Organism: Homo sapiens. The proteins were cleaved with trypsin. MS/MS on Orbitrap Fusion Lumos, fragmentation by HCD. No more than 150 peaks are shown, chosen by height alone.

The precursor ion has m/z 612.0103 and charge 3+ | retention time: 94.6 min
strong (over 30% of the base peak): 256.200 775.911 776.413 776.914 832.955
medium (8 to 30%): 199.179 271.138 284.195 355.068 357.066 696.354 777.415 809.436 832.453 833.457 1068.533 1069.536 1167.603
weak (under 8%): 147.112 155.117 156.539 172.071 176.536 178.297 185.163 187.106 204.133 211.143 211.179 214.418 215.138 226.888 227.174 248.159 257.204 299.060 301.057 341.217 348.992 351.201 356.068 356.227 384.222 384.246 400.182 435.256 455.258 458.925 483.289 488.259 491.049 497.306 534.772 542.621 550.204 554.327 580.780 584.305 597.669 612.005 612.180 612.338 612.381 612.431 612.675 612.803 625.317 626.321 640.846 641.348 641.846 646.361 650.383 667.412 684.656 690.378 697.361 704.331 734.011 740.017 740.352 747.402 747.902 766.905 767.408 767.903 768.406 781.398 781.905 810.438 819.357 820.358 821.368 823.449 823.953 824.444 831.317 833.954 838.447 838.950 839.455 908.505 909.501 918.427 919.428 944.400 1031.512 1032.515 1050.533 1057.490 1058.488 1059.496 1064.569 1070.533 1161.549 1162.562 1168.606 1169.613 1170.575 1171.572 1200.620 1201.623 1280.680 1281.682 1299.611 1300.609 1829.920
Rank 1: [Carbamidomethyl]-LLGNVLVC[Carbamidomethyl]VLAHHFGK, 80%; else other, 20%
Precursor neutral mass: 1833.009 Da
Identified fragments:
147.112  y1
172.071  int(GN)
187.106  y2-NH3
204.133  y2
256.200  a2
257.204  a2 13C
271.138  int(GNV)
284.195  b2
341.217  b3
351.201  y3
384.222  int(LGNV)
455.258  b4
488.259  y4
534.772  y9(2+)
554.327  b5
584.305  y10(2+)
612.005  parent(3+)
612.338  parent(3+) 13C
612.675  parent(3+) 13C2
625.317  y5
626.321  y5 13C
640.846  y11(2+)
641.348  y11(2+) 13C
641.846  y11(2+) 13C2
650.383  b6-NH3
667.412  b6
690.378  y12(2+)
696.354  y6
697.361  y6 13C
747.402  y13(2+)
747.902  y13(2+) 13C
775.911  y14(2+)
776.413  y14(2+) 13C
776.914  y14(2+) 13C2
777.415  y14(2+) 13C3
809.436  y7
810.438  y7 13C
832.453  y15(2+)
832.955  y15(2+) 13C
833.457  y15(2+) 13C2
833.954  y15(2+) 13C3
908.505  y8
909.501  y8 13C
1068.533  y9
1069.536  y9 13C
1070.533  y9 13C2
1167.603  y10
1168.606  y10 13C
1169.613  y10 13C2
1280.680  y11
1281.682  y11 13C